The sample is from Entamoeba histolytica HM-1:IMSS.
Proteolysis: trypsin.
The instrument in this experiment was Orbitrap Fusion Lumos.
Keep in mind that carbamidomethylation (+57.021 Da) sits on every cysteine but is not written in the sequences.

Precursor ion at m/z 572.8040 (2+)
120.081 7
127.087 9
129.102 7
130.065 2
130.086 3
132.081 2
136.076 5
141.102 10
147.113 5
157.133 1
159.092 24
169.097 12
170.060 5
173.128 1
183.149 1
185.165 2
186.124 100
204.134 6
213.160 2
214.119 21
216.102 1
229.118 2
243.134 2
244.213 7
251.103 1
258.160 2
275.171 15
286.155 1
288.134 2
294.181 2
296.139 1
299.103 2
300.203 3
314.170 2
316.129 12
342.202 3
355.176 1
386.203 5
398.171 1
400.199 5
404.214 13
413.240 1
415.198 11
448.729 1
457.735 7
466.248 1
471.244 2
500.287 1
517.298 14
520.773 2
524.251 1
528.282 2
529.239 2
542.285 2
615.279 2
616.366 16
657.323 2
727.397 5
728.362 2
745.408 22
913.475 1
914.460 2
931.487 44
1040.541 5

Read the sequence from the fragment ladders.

The precursor m/z of 572.8040 at charge 2+ translates to a neutral mass of 1143.593 Da.

Beginning at water plus a proton (19.018), read the y ions from the C-terminus:
y1 147.113: +128.095 = K
y2 204.134: +57.021 = G
y3 275.171: +71.037 = A
y4 404.214: +129.043 = E
y5 517.298: +113.084 = L/I
y6 616.366: +99.068 = V
y7 745.408: +129.042 = E
y8 931.487: +186.079 = W
What remains between the final y ion and the whole peptide (MH+)? 213.11 = tentatively G + R, or N + V, order unknown

Here is the b series, read from the N-terminus and starting from a proton (1.007):
b2 214.119: +213.112 = tentatively G + R, or N + V, order unknown
b3 400.199: +186.080 = W
b4 529.239: +129.040 = E

The steps fix [213.112 Da]WEVLEAGK, where a mass stands for residues that they leave open. Leu and Ile weigh the same, so both are written L.

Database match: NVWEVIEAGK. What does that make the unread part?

213.112 = NV (calculated 213.111)
The peptide's calculated mass is 1143.592 Da.

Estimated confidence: confident
Marked peaks: y1-H2O 129.10 | y1-NH3 130.09 | y1 147.11 | imm W 159.09 | internal VI-CO 185.17 | a2 186.12 | y2 204.13 | internal VI 213.16 | b2 214.12 | internal EV 229.12 | internal IE 243.13 | internal VW-CO 258.16 | y3 275.17 | internal VW 286.16 | internal WE-CO 288.13 | internal IEA 314.17 | internal WE 316.13 | internal EVI 342.20 | y4-H2O 386.20 | b3 400.20 | y4 404.21 | internal VIEA 413.24 | internal VWE 415.20 | y8-NH3²⁺ 457.74 | y8²⁺ 466.25 | internal EVIE 471.24 | y5 517.30 | internal WEVI 528.28 | b4 529.24 | y6 616.37 | y7-H2O 727.40 | y7 745.41 | y8-H2O 913.48 | y8-NH3 914.46 | y8 931.49